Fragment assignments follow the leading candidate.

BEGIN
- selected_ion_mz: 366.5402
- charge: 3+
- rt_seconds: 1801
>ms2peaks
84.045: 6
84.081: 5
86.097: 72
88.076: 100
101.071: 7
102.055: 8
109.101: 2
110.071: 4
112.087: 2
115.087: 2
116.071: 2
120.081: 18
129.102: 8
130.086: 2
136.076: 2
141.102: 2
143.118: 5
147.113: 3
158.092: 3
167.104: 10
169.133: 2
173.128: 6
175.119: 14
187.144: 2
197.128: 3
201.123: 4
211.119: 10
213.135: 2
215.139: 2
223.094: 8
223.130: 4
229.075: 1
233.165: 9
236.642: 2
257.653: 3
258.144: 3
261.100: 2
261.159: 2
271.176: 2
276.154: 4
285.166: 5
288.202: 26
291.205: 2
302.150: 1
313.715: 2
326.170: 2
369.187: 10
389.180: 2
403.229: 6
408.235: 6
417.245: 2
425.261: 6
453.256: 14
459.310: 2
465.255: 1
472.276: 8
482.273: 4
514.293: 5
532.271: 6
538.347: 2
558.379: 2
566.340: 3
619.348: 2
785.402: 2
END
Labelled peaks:
175.119  y1
288.202  y2
403.229  y3
532.271  y4
285.166  b2
453.256  b4
566.340  b5
158.092  y1-NH3
271.176  y2-NH3
101.071  a1
425.261  a4
538.347  a5
84.045  Imm-E-H2O
86.097  Imm-L/I
102.055  Imm-E
112.087  Imm-R-NH3
Match: (cam)-ARPALEDLR
Probability: 45%
Not ruled out: none
Precursor neutral mass: 1096.599 Da

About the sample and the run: Experimental condition: material: lung. Peptides were generated by digestion with trypsin. Fragmentation mode: HCD.